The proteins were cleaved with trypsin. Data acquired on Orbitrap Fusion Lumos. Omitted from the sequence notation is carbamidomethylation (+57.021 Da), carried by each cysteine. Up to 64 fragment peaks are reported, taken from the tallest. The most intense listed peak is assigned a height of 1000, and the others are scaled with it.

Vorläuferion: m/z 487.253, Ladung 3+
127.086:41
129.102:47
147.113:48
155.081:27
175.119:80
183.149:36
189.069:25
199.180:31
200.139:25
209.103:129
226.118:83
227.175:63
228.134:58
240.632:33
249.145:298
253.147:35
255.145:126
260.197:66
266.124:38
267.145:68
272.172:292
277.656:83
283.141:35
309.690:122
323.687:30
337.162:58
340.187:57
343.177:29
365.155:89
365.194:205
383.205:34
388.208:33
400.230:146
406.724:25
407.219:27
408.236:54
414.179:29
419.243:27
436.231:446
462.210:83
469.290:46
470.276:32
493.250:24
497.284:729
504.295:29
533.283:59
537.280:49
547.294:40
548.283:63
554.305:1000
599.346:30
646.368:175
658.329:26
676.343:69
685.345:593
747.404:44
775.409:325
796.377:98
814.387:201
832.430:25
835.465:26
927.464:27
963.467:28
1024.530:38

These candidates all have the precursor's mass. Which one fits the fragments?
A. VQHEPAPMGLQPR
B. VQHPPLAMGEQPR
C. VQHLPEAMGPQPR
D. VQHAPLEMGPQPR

Select D (VQHAPLEMGPQPR).

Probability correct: 0.99
Peaks accounted for:
127.086 → internal GP-CO
155.081 → internal GP
175.119 → y1
189.069 → internal MG
200.139 → a2
209.103 → internal HA
226.118 → internal PQ
228.134 → b2
240.632 → y4-NH3++
249.145 → y4++
255.145 → y2-NH3
266.124 → internal QH
267.145 → b5++
272.172 → y2
277.656 → y5++
283.141 → internal GPQ
323.687 → b6++
337.162 → internal QHA
340.187 → internal PLE
343.177 → y6++
365.194 → b3
383.205 → y3-NH3
388.208 → b7++
400.230 → y3
408.236 → a4
414.179 → internal MGPQ
419.243 → internal HAPL
436.231 → b4
497.284 → y4
533.283 → b5
537.280 → y5-NH3
548.283 → y10++
554.305 → y5
646.368 → b6
685.345 → y6
775.409 → b7
796.377 → y7-H2O
814.387 → y7
927.464 → y8
963.467 → b9
1024.530 → y9